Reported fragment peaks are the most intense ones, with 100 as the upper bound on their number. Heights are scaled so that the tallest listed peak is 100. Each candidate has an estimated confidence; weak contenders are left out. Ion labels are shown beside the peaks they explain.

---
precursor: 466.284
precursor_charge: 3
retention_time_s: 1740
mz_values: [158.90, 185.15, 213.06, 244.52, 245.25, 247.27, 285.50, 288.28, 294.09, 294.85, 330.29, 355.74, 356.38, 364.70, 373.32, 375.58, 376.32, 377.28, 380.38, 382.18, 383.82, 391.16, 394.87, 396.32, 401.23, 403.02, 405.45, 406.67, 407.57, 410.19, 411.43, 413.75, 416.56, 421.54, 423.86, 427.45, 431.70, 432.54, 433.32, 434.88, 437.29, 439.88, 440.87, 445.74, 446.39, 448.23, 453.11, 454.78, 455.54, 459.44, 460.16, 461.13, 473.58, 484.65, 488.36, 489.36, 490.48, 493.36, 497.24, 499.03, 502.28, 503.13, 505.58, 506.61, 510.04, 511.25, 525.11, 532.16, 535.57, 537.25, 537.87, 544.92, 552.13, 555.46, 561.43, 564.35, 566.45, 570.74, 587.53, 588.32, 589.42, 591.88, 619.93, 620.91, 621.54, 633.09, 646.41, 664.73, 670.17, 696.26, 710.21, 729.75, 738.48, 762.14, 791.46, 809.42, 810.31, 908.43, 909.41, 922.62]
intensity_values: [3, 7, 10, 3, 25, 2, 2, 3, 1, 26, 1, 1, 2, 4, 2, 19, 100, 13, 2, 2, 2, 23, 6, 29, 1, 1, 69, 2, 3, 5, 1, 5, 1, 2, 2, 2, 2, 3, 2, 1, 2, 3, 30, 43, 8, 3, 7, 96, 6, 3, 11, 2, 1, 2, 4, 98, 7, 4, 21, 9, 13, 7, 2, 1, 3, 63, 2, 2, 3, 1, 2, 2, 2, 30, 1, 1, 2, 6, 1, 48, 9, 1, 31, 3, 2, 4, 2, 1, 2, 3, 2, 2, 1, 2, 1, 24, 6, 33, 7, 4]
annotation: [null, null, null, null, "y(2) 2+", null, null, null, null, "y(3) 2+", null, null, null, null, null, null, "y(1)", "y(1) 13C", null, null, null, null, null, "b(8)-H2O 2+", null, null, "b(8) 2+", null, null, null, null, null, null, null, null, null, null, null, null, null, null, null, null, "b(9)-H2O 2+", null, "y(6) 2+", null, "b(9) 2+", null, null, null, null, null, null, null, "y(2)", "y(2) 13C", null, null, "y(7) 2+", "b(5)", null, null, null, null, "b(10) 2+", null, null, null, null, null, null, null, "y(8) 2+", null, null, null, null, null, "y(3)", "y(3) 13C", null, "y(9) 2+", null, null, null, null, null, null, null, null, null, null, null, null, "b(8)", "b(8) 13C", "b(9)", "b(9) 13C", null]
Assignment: GTEITHAVVIK(tmt) (99%)
Molecular formula: C60[13C]4H110N15[15N]O18
Intensity explained: 72%
Cleavages seen: 7 of 10
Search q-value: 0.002
Observed mass: 1395.830 Da
Residues the ladder does not order: G1-T2, H6-V8

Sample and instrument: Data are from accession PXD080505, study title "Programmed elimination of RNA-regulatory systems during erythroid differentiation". Species in the dataset: Homo sapiens and Mus musculus. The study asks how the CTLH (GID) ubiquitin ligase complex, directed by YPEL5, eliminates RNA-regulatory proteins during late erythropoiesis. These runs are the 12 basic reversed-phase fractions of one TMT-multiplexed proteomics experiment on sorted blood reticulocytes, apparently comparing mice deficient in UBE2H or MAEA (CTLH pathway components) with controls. Recorded for this sample: material: sorted blood reticulocytes; method: TMT multiplexed, SPS-MS3 with FAIMS; fraction: BPRP fraction 12. For digestion, trypsin was used. Frag. method: CID. Fragment m/z values are accurate only to about 0.5.